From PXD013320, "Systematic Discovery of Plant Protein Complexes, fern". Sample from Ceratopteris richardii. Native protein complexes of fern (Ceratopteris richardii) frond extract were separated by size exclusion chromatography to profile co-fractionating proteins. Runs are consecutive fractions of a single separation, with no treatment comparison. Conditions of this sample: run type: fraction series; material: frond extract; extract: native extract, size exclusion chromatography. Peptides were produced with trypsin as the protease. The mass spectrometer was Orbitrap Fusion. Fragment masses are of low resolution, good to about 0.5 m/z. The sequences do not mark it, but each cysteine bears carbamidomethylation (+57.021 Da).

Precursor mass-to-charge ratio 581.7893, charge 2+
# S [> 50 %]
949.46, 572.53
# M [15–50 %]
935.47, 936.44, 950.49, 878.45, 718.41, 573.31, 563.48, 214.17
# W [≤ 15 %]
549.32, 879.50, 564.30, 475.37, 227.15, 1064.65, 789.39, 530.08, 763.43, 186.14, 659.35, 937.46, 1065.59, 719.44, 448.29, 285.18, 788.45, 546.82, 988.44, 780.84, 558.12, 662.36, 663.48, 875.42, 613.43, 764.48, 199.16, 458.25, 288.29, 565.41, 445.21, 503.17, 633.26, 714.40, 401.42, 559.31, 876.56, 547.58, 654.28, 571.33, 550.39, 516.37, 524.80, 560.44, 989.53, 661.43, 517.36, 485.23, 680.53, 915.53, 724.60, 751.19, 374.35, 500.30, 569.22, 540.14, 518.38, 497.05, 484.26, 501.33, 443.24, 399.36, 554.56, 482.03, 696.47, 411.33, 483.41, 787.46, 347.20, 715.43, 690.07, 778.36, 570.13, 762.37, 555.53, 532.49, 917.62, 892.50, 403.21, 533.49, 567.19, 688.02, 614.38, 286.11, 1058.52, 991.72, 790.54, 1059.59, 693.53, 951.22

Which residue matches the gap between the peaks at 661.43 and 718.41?
A residue mass of 57.02, that of glycine (G), matches the observed gap of 56.98.

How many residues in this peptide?
It contains 10 residues.

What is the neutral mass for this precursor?
Neutral mass = 2 × (m/z − 1.00728) = 1161.564 Da.

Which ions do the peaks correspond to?
y2 +LR = 288.29; y3 +L = 401.42; y5 +ME = 661.43; y6 +G = 718.41; y7 +C = 878.45; y8 +A = 949.46; y8++ = 475.37; b2 +NV = 214.17; b3 +A = 285.18; b4 +C = 445.21; b6 +GM = 633.26; b7 +E = 762.37; b8 +L = 875.42; b9 +L = 988.44; b5-H2O = 484.26; b5-NH3 = 485.23; a2 = 186.14; p-H2O++ = 572.53; y6 isotope = 719.44; y7 isotope = 879.50; y8 isotope = 950.49; b9 isotope = 989.53

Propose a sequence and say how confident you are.
1. NVACGMELLR (very high, 99%)